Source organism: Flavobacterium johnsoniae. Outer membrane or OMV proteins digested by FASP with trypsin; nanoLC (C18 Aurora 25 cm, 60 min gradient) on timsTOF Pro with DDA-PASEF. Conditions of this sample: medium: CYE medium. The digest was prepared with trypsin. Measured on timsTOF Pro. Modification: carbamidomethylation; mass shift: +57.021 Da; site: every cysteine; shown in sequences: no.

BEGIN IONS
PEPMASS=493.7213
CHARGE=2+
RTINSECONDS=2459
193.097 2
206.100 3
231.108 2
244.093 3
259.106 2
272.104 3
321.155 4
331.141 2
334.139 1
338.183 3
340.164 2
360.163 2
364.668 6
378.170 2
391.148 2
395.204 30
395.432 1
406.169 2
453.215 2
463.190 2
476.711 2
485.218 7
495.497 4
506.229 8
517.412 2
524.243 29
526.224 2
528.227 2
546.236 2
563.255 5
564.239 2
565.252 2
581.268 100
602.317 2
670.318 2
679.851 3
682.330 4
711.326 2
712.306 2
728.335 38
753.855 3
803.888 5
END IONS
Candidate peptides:
1. [-18.0106]-EFFGEGYR: favoured, 75%
Neutral mass: 985.428 Da
Ion assignments: a2 = 231.11, internal GEG = 244.09, b2 = 259.11, y2-NH3 = 321.16, internal FGE = 334.14, y2 = 338.18, y6 2+ = 364.67, y3-NH3 = 378.17, y3 = 395.20, b3 = 406.17, b4 = 463.19, precursor-NH3 2+ = 485.22, y4-H2O = 506.23, y4 = 524.24, y5-H2O = 563.26, y5-NH3 = 564.24, y5 = 581.27, y6 = 728.34